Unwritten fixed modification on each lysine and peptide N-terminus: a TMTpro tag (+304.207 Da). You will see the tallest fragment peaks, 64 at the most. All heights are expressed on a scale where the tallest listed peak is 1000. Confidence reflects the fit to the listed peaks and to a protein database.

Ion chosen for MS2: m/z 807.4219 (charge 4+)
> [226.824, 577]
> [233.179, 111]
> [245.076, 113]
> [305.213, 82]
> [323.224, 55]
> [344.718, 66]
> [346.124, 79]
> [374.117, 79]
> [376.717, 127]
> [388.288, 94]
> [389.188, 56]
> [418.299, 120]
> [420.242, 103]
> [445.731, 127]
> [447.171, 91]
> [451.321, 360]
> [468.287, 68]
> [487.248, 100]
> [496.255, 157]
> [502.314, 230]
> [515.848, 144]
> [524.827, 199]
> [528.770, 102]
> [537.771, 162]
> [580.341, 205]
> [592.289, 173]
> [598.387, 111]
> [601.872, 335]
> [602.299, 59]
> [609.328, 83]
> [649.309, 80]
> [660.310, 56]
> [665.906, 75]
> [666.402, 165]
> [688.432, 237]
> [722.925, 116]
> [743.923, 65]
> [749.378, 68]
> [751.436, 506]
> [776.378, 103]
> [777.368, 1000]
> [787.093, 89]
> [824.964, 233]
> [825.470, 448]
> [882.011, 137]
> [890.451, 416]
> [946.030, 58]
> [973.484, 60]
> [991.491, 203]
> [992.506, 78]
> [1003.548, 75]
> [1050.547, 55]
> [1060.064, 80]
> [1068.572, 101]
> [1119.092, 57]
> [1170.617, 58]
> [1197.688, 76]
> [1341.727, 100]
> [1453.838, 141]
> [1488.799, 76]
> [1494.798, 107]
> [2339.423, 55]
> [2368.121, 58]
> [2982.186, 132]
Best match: N[Deamidated]GDGQITTEDELFGNQGDKFK (prob. 0.99)
Modifications: deamidation on N1
Calculated monoisotopic mass: 3225.6611 Da
Protein's organism: Bdellovibrio bacteriovorus
Measured neutral mass: 3225.658 Da
Order not fixed by the main ion series: G2-D3, T8-E9, E11-L12, G17-D18
Fragment ions:
451.321 → y1
598.387 → y2
515.848 → y3 2+
601.872 → y5 2+
665.906 → y6 2+
722.925 → y7 2+
751.436 → y8 2+
824.964 → y9 2+
946.030 → y11 2+
1003.548 → y12 2+
420.242 → b1
592.289 → b3
649.309 → b4
777.368 → b5
890.451 → b6
991.491 → b7
973.484 → b7-H2O
749.378 → a5
245.076 → int ED
346.124 → int TED
374.117 → int EDE
447.171 → int TTED
305.213 → tag ion
825.470 → y9 2+ 13C

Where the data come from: The protease used was trypsin. Spectra were acquired on Orbitrap Fusion Lumos.